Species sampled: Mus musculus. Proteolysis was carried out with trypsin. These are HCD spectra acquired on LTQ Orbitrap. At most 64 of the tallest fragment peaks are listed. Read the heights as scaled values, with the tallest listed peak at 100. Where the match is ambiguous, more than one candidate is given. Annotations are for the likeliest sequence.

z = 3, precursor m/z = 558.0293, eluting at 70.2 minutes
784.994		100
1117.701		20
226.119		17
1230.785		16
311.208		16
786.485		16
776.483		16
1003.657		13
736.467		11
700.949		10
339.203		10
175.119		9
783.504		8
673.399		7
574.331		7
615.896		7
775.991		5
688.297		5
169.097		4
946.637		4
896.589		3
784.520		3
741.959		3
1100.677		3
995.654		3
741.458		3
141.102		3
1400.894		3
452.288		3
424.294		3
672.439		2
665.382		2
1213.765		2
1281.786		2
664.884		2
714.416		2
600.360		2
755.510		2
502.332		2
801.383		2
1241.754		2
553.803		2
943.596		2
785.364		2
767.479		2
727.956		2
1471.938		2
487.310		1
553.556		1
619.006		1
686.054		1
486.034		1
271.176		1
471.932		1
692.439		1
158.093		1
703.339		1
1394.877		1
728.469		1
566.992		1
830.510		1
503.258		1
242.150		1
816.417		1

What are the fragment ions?
* 175.119 = y1 +R
* 574.331 = y5
* 673.399 = y6 +V
* 786.485 = y7 +L
* 946.637 = y8 +K(me2+4)
* 1003.657 = y9 +G
* 502.332 = y9²⁺
* 1117.701 = y10 +N
* 1230.785 = y11 +L
* 615.896 = y11²⁺
* 672.439 = y12²⁺ +I
* 1400.894 = y13 +G
* 700.949 = y13²⁺
* 1471.938 = y14 +A
* 736.467 = y14²⁺
* 784.994 = y15²⁺ +P
* 158.093 = y1-NH3
* 271.176 = y2-NH3
* 1100.677 = y10-NH3
* 1213.765 = y11-NH3
* 692.439 = y13-NH3²⁺
* 727.956 = y14-NH3²⁺
* 775.991 = y15-H2O²⁺
* 776.483 = y15-NH3²⁺
* 141.102 = int. PA-CO
* 169.097 = int. PA
* 226.119 = int. PAG
* 242.150 = int. QI
* 339.203 = int. PAGI
* 452.288 = int. PAGIL

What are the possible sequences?
(me2+4)-APAGILNGK(me2+4)LVSAQIR [0.90]

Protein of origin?
C-1-tetrahydrofolate synthase, cytoplasmic (Mthfd1, Q922D8), residues 2 to 17.

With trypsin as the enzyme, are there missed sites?
Missed cleavages: none.